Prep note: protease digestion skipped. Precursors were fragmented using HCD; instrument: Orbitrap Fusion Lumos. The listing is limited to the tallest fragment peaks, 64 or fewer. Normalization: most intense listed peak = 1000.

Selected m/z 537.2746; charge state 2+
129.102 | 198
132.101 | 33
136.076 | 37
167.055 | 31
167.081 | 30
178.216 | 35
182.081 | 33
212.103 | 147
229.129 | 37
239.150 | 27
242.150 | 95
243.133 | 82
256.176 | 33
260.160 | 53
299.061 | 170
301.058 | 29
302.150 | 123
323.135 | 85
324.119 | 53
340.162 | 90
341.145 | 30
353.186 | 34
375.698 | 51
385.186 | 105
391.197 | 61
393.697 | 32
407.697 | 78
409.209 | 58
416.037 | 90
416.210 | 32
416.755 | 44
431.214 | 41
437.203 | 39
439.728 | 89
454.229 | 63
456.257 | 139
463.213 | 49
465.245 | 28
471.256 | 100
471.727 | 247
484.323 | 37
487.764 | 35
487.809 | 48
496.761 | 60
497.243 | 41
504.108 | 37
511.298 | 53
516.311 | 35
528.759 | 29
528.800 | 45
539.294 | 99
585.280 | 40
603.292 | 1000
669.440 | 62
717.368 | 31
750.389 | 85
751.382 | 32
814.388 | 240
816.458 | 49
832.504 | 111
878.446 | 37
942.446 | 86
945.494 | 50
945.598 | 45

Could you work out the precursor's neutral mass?
The calculation (m/z − 1.00728) × 2 returns 1072.535 Da.

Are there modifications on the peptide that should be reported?
Yes, the peptide bears oxidation on M5.

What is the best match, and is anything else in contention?
VRAEM(+15.99)PNQL (confidence 99%)

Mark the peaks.
* 603.292 = b5
* 471.727 = b8^2
* 814.388 = b7
* 212.103 = PN internal
* 456.257 = b4
* 302.150 = b5^2
* 471.256 = y4
* 539.294 = b5-64
* 242.150 = y2-18
* 340.162 = PNQ internal
* 942.446 = b8
* 750.389 = b7-64
* 243.133 = y2-17
* 407.697 = b7^2
* 454.229 = y4-17
* 260.160 = y2
* 463.213 = b8-17^2
* 585.280 = b5-18
* 878.446 = b8-64
* 132.101 = y1
* 256.176 = b2
* 528.759 = parent-17^2
* 239.150 = b2-17

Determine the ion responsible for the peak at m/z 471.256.
Ion: y4. m/z: 471.256. Corresponds to the last 4 residues (PNQL), charge 1+.

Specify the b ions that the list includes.
b2, b4, b5, b7 and b8.

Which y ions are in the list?
y1, y2 and y4.